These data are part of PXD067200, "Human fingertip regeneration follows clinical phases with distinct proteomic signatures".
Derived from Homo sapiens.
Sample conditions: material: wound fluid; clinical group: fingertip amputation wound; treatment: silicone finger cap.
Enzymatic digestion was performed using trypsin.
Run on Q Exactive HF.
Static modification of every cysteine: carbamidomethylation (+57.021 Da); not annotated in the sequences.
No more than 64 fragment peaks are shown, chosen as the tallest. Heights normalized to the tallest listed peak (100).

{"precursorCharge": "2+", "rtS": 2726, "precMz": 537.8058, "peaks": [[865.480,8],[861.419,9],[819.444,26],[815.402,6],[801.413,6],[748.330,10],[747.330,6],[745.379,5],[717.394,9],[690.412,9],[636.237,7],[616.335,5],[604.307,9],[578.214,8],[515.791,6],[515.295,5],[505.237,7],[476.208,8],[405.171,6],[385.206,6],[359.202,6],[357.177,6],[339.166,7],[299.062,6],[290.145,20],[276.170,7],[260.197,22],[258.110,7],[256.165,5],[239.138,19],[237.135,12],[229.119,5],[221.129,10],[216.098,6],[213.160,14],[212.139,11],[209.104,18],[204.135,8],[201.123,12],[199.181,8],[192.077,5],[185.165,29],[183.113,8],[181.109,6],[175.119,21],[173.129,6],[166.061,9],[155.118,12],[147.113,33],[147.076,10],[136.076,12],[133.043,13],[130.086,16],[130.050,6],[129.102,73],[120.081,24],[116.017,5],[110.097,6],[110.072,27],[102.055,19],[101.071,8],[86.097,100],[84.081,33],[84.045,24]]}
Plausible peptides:
1. [Delta:H(2)C(2)]-TKELTSELK 0.85
Source protein: Neutrophil gelatinase-associated lipocalin (LCN2, P80188)
Protein positions: 161-169
Taxon: Homo sapiens
Neutral mass: 1073.597 Da
Order not fixed by the main ion series: T1-K2, L4-E7
Explained peaks:
86.097	L/I immonium
129.102	y1-H2O+
84.081	K-NH3 immonium
147.113	y1+
819.444	y7+
84.045	E-H2O immonium
260.197	y2+
102.055	E immonium
239.138	b2-NH3+
130.086	y1-NH3+
385.206	b3+
256.165	b2+